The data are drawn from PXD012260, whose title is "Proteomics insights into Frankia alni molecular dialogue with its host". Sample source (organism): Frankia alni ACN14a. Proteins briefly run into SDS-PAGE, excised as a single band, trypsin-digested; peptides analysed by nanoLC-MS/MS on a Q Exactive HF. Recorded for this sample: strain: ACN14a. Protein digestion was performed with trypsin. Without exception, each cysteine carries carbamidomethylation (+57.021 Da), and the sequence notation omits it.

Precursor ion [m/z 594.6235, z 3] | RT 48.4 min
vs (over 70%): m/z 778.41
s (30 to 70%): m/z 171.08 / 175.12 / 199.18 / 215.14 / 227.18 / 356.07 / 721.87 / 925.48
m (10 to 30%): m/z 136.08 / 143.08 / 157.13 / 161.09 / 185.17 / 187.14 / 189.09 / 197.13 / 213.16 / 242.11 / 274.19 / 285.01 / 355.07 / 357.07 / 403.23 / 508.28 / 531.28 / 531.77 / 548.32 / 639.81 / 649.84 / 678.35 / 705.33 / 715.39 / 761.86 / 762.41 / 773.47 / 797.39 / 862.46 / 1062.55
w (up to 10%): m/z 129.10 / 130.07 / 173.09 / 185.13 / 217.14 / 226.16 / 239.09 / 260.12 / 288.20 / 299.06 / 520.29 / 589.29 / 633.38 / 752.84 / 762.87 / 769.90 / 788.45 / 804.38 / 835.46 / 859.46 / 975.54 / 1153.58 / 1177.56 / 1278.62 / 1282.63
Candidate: STALMTDHYELTMLR
Confidence in the match: confident
Formula: C76H124N20O25S2 | Error: -0.1 ppm | Matched intensity: 32% | Bonds covered: 12 of 14 | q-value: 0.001 | Neutral mass: 1780.849 Da | Peptide ends: one end was not made by the enzyme | Order not fixed by the main ion series: S1-T2, T12-M13
What each peak is:
Y immonium 136.08
a2 161.09
b2-H2O 171.08
y1 175.12
b2 189.09
b3-H2O 242.11
b3 260.12
y2 288.20
y4 520.29
y8++ 531.77
y9++ 589.29
y5 633.38
y10++ 639.81
y11++ 705.33
y6 762.41
y13++ 797.39
b14++ 804.38
y7 925.48
y8 1062.55
y9 1177.56
y10 1278.62